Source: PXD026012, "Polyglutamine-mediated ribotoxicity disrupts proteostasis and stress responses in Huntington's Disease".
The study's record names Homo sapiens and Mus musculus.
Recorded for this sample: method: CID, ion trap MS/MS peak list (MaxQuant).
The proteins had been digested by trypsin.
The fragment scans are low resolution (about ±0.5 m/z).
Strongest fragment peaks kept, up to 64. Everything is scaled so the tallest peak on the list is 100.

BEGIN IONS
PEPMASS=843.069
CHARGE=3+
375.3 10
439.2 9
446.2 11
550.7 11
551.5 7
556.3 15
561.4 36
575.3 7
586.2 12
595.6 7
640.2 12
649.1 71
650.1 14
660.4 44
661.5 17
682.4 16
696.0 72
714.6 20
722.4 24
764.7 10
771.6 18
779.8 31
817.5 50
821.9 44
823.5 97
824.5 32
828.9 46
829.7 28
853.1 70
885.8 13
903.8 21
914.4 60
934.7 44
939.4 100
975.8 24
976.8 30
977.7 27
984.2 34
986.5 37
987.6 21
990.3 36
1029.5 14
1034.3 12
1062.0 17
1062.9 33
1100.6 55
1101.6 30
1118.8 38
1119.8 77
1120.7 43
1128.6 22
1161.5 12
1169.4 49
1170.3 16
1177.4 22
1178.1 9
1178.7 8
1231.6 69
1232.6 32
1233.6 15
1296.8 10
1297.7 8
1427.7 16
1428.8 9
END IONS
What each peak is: 446.2 [y4], 561.4 [y5 +D], 660.4 [y6 +V], 823.5 [y7 +Y], 986.5 [y8 +Y], 1100.6 [y9 +N], 550.7 [y9++], 1296.8 [y11 +PV], 649.1 [y11++], 903.8 [y16++], 1062.0 [y19++ +GLM[+15.9949]], 1119.8 [y20++ +D], 1169.4 [y21++ +V], 779.8 [y21+++], 575.3 [b5], 722.4 [b6 +M[+15.9949]], 1231.6 [b11], 1427.7 [b13 +PV], 714.6 [b13++], 771.6 [b14++ +N], 853.1 [b15++ +Y], 934.7 [b16++ +Y], 984.2 [b17++ +V], 1177.4 [b21++], 661.5 [y6 isotope], 824.5 [y7 isotope], 987.6 [y8 isotope], 1101.6 [y9 isotope], 1232.6 [b11 isotope], 1297.7 [y11 isotope], 1428.8 [b13 isotope]
Best match: [+43.0058]-FVDGLM[+15.9949]IHSGDPVNYYVDTAVR (0.80)
Observed mass: 2526.185 Da